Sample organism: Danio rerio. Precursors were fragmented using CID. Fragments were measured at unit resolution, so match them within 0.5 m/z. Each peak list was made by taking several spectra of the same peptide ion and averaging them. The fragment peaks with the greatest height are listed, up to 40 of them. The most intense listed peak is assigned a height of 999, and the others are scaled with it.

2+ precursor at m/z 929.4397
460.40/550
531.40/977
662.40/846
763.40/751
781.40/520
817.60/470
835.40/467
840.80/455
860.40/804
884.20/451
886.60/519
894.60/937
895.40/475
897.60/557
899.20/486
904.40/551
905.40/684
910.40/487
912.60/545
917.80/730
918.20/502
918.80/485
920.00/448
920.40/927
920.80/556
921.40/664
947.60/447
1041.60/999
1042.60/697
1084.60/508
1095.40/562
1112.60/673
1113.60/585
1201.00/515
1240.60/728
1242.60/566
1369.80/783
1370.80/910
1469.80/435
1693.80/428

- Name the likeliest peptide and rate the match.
  SSTNVEQAFMTMAAEIK [99%]

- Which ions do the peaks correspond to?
  y4 = 460.40 | y5 = 531.40 | y6 = 662.40 | y7 = 763.40 | y8 = 894.60 | y9 = 1041.60 | y10 = 1112.60 | y11 = 1240.60 | y12 = 1369.80 | b8 = 817.60 | b10 = 1095.40 | b14 = 1469.80 | b16-H2O = 1693.80 | precursor-H2O 2+ = 920.40 | y8 isotope = 895.40 | y9 isotope = 1042.60 | y10 isotope = 1113.60

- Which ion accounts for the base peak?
  The annotation at m/z 1041.60 is y9, which stands for the last 9 residues (FMTMAAEIK), charge 1+.